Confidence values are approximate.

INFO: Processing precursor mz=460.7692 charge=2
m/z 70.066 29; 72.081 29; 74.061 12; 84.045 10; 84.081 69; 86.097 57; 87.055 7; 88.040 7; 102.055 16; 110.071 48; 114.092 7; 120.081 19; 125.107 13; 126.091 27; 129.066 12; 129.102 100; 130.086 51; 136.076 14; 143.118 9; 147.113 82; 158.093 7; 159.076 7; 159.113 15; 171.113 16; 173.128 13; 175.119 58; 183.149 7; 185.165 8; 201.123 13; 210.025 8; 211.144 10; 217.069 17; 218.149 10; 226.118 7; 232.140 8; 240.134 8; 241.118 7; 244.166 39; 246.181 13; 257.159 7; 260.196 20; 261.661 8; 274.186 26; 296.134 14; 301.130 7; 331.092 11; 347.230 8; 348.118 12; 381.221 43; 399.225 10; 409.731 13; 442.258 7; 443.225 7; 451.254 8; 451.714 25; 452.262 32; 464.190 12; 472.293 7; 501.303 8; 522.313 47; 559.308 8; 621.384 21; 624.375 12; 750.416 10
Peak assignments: 70.066 -> imm. P; 72.081 -> imm. V; 84.045 -> imm. E-H2O; 84.081 -> imm. K-NH3; 86.097 -> imm. L/I; 102.055 -> imm. E; 110.071 -> imm. H; 143.118 -> a1; 158.093 -> y1-NH3; 171.113 -> b1; 175.119 -> y1; 261.661 -> y4^2+; 399.225 -> b3; 522.313 -> y4; 621.384 -> y5
Interpretation: [Acetyl]-KEVPIHR
Est. probability: 70%
Alternative assignments: anything else [30%]
Neutral mass: 919.524 Da

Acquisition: The sample derives from Mus musculus. Sample conditions: strain: C57BL/6; material: jejunum enterocytes. Digestion protease: trypsin. The peptide ions were fragmented by HCD.